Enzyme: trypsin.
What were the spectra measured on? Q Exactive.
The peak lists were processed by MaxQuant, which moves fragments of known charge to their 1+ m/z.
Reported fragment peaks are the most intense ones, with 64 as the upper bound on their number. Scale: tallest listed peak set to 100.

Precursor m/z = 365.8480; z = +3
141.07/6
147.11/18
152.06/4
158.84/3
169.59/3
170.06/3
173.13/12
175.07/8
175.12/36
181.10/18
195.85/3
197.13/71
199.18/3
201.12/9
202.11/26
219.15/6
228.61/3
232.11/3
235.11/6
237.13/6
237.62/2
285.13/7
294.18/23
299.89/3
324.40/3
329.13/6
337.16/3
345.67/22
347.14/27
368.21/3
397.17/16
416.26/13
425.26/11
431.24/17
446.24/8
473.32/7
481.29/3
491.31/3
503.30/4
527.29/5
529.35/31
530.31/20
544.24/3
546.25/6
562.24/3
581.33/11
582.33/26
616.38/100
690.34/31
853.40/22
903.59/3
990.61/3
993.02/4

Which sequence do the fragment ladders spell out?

For the precursor at m/z 365.8480 in charge state 3+, the neutral mass is 1094.522 Da.

The y ladder begins at 19.018 (water plus a proton) and is read from the C-terminus:
y1 147.11: +128.09 = K
y2 294.18: +147.07 = F
y3 431.24: +137.06 = H
y4 530.31: +99.07 = V
y5 690.34: +160.03 = C(+57.02)
y6 853.40: +163.06 = Y
Delta (MH+ - last y): 242.13 = a gap (could be E + L/I, or K + N, in either order)

Sequence with mass gaps: {242.13}YC(+57.02)VHFK.

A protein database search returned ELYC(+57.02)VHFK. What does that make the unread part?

242.13 Da is EL, whose residues add up to 242.127.
The peptide's calculated mass is 1094.522 Da.

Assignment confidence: almost certain
Fragment ions: y1 +K at 147.11 | y2 +F at 294.18 | y3 +H at 431.24 | y4 +V at 530.31 | y5 +C(+57.02) at 690.34 | y5++ at 345.67 | y6 +Y at 853.40 | y5-NH3++ at 337.16 | int(C(+57.02)VH) at 397.17 | int(C(+57.02)VHF) at 544.24